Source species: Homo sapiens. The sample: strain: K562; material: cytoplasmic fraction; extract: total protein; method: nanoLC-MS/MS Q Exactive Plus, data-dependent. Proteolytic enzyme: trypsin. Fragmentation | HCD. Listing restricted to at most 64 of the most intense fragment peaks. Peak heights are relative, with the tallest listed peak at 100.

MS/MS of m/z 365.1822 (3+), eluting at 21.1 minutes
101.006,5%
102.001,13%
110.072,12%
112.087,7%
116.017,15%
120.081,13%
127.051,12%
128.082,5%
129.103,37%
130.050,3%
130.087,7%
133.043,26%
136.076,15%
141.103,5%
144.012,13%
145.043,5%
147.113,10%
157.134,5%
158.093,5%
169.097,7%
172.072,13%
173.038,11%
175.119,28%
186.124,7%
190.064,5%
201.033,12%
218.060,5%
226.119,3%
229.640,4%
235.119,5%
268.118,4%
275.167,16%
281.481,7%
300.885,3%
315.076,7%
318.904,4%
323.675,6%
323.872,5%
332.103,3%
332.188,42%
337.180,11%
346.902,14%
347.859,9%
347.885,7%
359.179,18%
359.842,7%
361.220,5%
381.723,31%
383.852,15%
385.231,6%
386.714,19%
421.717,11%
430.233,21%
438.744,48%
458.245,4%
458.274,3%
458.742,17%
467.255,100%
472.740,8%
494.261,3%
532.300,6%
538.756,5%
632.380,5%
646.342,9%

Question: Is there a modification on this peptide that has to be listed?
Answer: Yes, the peptide has carbamidomethylation on C1.

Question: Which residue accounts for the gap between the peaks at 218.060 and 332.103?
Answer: It works out to 114.043, which fits asparagine (N) (residue mass 114.043).

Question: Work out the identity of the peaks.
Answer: {"y8²⁺": 467.26, "y7²⁺": 438.74, "y5²⁺": 332.19, "y6²⁺": 381.72, "y1": 175.12, "a1": 133.04, "y7-NH3²⁺": 430.23, "prec-H2O³⁺": 359.18, "y8-NH3²⁺": 458.74, "y4²⁺": 275.17, "internal-GN": 172.07, "F immonium": 120.08, "y5-NH3": 646.34, "b3-NH3": 315.08, "R-NH3 immonium": 112.09, "y4-NH3": 532.30, "y3-NH3": 385.23, "y5-NH3²⁺": 323.68, "b2": 218.06, "a2": 190.06, "y1-NH3": 158.09, "b3": 332.10}

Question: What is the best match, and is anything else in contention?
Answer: C(cam)GNVNFARR 0.99

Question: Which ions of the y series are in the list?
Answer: y1, y4, y5, y6, y7 and y8.